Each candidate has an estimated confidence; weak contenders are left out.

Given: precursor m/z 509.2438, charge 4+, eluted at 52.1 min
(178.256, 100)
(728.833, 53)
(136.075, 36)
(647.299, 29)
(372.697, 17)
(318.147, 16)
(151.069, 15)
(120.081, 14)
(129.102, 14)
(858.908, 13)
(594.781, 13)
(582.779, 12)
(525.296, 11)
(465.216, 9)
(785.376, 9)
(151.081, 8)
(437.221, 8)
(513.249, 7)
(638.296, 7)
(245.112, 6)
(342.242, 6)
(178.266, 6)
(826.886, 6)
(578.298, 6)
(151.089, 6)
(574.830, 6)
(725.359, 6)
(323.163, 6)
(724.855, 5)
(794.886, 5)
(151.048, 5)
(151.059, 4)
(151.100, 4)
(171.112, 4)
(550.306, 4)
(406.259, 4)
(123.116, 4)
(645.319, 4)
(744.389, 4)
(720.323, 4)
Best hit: LGM(ox)FLYEYARRHPDYS
Estimated probability: 0.90
Could also be: none
Elemental formula: C93H132N24O26S; Monoisotopic mass: 2032.9465 Da; Bond coverage: 6 of 15; Protein match: Albumin (ALB, P02768); Residues: 351-366; Protein's organism: Homo sapiens; Residues whose order the peaks leave open: L1-G2, Y8-S16
Fragment ions: 120.081 imm F, 136.075 imm Y, 171.112 b2, 318.147 b3, 437.221 a4, 465.216 b4, 550.306 a5, 578.298 b5, 582.779 y9^2, 638.296 y10-18^2, 647.299 y10^2, 720.323 y11-17^2, 728.833 y11^2, 785.376 y12^2, 858.908 y13^2

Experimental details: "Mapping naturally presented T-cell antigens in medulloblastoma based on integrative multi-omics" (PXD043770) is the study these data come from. Taxon: Homo sapiens. The sample: material: brain tumor tissue; clinical group: medulloblastoma; extract: HLA class II immunoprecipitation (Tü39 and L243). Was there a digestion step? No, the peptides were measured without protease treatment. The mass spectrometer used was Orbitrap Fusion Lumos, with HCD as the fragmentation method.